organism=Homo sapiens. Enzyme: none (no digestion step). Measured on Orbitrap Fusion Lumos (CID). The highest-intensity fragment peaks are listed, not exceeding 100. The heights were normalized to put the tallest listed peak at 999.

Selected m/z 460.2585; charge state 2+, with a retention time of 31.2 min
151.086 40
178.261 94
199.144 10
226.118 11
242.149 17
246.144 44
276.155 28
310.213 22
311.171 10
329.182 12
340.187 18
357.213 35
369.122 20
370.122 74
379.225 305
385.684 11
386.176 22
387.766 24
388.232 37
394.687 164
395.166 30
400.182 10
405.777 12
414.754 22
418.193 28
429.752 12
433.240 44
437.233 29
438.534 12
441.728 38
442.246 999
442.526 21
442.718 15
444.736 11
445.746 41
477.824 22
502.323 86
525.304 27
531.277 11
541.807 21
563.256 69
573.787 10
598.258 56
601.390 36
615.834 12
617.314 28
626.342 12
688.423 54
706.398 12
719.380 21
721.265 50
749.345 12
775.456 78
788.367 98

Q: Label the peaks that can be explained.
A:
y2 +EK	276.155
y4 +IL	502.323
y5 +V	601.390
y6 +S	688.423
y7 +S	775.456
y7(2+)	388.232
b5	418.193
b6 +I	531.277
y7-H2O(2+)	379.225
b5-H2O	400.182

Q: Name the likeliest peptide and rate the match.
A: GSSSVILEK
Estimated probability: 0.99

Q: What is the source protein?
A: Sterile alpha motif domain-containing protein 9-like (SAMD9L, Q8IVG5), residues 639 to 647.

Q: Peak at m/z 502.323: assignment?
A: m/z 502.323 is due to y4, that is, the last 4 residues (ILEK), charge 1+.

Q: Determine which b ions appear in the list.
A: b5 and b6.